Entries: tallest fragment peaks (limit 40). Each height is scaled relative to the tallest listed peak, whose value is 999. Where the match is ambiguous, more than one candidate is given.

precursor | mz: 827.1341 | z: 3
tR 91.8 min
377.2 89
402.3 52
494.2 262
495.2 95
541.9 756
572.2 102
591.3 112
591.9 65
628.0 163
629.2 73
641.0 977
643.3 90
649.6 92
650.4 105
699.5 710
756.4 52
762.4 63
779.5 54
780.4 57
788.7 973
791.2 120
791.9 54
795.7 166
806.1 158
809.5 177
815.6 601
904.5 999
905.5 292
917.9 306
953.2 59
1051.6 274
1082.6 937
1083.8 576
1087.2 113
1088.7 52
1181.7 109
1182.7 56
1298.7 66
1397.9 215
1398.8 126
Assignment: (tmt)-VGINYQPPTVVPGGDLAK(ac)VQR (0.90)
Mods: a TMT 6/10/11-plex tag on the N-terminus and acetylation on K18; Chemical formula: C109[13C]4H184N29[15N]O32; Theoretical neutral mass: 2478.3797 Da; Mass error: +0.3 ppm; Matched intensity: 69%; Bond coverage: 7 of 20; Residues whose order the peaks leave open: V1-Q6, P7-T9, P12-D15, A17-K18, V19-R21
Assigned peaks:
402.3 → y3
541.9 → y10^2
591.3 → y11^2
641.0 → y12^2
643.3 → y5
650.4 → b10^2
699.5 → b11^2
756.4 → y6
779.5 → y15-H2O^2
788.7 → y15^2
904.5 → b6
905.5 → b6 M+1
1082.6 → y10
1083.8 → y10 M+1
1181.7 → y11
1298.7 → b10
1397.9 → b11
1398.8 → b11 M+1

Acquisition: The sample was taken from Homo sapiens. Conditions of this sample: material: cells; health: high grade serous ovarian cancer; extract: acetyl-lysine peptide enrichment (acetylome); multiplexed conditions: cell line pairs (platinum-sensitive and resistant), carboplatin 8 h, 24 h or vehicle, plus bridge channel. Digestion was done with trypsin. Fragmentation by CID; spectra measured on Orbitrap Fusion. MS2 resolution: low (0.5 m/z tolerance).